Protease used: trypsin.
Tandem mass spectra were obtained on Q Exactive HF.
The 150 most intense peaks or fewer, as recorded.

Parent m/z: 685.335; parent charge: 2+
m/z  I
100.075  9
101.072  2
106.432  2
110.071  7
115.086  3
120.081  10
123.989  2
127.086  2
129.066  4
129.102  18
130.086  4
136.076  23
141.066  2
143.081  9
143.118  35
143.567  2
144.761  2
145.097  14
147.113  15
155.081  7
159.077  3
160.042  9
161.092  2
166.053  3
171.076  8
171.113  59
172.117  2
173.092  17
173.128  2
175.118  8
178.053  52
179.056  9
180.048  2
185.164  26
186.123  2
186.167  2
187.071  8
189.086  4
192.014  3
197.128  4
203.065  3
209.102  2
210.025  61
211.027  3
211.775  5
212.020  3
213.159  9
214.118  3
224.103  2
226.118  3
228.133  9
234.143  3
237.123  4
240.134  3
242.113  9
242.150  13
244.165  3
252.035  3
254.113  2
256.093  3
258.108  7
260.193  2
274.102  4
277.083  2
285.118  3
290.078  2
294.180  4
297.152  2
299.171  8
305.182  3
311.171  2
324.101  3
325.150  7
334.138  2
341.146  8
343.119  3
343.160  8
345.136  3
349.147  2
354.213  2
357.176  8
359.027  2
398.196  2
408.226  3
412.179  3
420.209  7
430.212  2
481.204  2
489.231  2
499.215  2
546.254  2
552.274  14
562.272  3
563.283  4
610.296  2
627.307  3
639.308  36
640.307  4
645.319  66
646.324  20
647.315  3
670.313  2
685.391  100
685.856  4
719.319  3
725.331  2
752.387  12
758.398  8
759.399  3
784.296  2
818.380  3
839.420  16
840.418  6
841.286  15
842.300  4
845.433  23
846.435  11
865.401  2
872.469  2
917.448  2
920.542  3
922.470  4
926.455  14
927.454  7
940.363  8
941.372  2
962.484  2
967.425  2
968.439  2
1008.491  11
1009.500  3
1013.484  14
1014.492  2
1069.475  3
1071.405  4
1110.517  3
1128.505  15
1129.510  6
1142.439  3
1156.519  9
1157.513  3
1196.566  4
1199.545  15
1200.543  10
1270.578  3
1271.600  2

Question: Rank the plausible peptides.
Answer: VAADSSSISGSNFK [0.99]

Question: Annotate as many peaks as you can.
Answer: immonium F at 120.081 | y1-H2O at 129.102 | y1-NH3 at 130.086 | a2 at 143.118 | y1 at 147.113 | b2 at 171.113 | b2 isotope at 172.117 | b3 at 242.150 | internal-ADS-H2O at 256.093 | internal-AAD at 258.108 | internal-ADS at 274.102 | y2 at 294.180 | internal-AADS at 345.136 | internal-SNF at 349.147 | b4 at 357.176 | y3 at 408.226 | y8++ at 420.209 | y5 at 552.274 | y6 at 639.308 | y6 isotope at 640.307 | y7 at 752.387 | b9 at 818.380 | y8 at 839.420 | y8 isotope at 840.418 | y9 at 926.455 | y9 isotope at 927.454 | y10 at 1013.484 | y10 isotope at 1014.492 | y11-H2O at 1110.517 | y11 at 1128.505 | y11 isotope at 1129.510 | y12 at 1199.545 | y12 isotope at 1200.543 | y13 at 1270.578

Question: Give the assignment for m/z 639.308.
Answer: m/z 639.308 = y6; the last 6 residues (SGSNFK), charge 1+.

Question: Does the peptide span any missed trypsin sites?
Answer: No site was missed.

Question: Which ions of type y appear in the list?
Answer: y1, y2, y3, y5, y6, y7, y8, y9, y10, y11, y12 and y13.